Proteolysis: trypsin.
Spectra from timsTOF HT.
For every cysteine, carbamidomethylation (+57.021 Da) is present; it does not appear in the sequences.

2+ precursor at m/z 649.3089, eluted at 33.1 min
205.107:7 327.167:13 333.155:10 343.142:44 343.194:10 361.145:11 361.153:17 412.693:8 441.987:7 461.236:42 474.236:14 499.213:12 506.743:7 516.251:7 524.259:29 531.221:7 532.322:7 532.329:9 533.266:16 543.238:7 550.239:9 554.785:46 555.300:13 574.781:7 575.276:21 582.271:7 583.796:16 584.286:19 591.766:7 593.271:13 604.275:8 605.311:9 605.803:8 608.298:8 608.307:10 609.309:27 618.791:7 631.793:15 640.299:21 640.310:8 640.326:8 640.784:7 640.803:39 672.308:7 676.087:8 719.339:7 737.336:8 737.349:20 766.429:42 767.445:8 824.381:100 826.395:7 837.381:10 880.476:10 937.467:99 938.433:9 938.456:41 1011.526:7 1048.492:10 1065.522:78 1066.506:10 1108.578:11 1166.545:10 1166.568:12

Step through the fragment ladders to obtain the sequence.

The precursor ion at m/z 649.3089 carries charge 2+, so its neutral mass is 1296.603 Da.

y-ion series, C-terminus onward, starting at 19.018 (water plus a proton):
y ion 461.236: +442.218 = a stretch of undetermined residues
y ion 608.307: +147.071 = F
y ion 737.349: +129.042 = E
y ion 824.381: +87.032 = S
y ion 937.467: +113.086 = L/I
y ion 1065.522: +128.055 = Q
y ion 1166.568: +101.046 = T
Remaining mass between the last y ion and MH+: 131.04 = M

b ions read from the N-terminal end; the starting point is a proton (1.007):
b ion 361.153: +360.146 = a stretch of undetermined residues
b ion 474.236: +113.083 = L/I
b ion 837.381: +363.145 = a stretch of undetermined residues
Spacing between the final b ion and MH+ minus water: 442.22 = a stretch of undetermined residues

Partial sequence: MTQLSEF<gap 442.218>. L stands for leucine or isoleucine, which have the same mass.

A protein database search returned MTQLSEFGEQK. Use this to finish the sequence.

The gap of 442.218 is GEQK, calculated 442.218.
Its calculated mass is 1296.602 Da, and the precursor gives 1296.603.

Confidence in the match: 0.99
Annotated peaks: 824.38 y7, 937.47 y8, 1065.52 y9, 343.14 b3-H2O, 461.24 y4, 640.80 parent-NH3^2+, 524.26 y9-H2O^2+, 640.30 parent-H2O^2+, 575.28 y10-NH3^2+, 737.35 y6, 361.15 b3, 533.27 y9^2+, 583.80 y10^2+, 474.24 b4, 1166.57 y10, 837.38 b7, 333.16 a3, 608.31 y5, 1048.49 y9-NH3, 412.69 y7^2+, 574.78 y10-H2O^2+, 672.31 b6-H2O, 719.34 y6-H2O